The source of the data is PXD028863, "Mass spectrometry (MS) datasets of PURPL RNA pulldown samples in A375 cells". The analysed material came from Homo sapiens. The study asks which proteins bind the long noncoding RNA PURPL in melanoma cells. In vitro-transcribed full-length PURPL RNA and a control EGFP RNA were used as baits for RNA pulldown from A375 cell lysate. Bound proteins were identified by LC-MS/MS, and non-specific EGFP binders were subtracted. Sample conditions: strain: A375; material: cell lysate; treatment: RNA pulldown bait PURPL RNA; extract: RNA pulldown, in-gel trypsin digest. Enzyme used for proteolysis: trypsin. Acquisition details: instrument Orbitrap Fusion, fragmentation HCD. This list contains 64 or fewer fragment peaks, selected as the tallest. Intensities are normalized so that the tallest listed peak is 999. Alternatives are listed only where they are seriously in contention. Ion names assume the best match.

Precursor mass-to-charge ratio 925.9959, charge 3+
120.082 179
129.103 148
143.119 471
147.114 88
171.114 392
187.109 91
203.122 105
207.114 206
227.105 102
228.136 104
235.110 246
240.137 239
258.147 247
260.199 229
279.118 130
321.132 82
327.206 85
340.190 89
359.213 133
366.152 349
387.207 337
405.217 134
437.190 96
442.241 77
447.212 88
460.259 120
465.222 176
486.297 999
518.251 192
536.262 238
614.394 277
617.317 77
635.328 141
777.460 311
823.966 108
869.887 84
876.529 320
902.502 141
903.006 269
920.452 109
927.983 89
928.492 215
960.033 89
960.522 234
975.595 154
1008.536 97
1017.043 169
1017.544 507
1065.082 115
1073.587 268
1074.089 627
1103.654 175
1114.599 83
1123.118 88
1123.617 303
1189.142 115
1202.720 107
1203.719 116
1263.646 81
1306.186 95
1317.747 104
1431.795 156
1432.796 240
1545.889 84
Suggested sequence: no confident match
Measured neutral mass: 2774.966 Da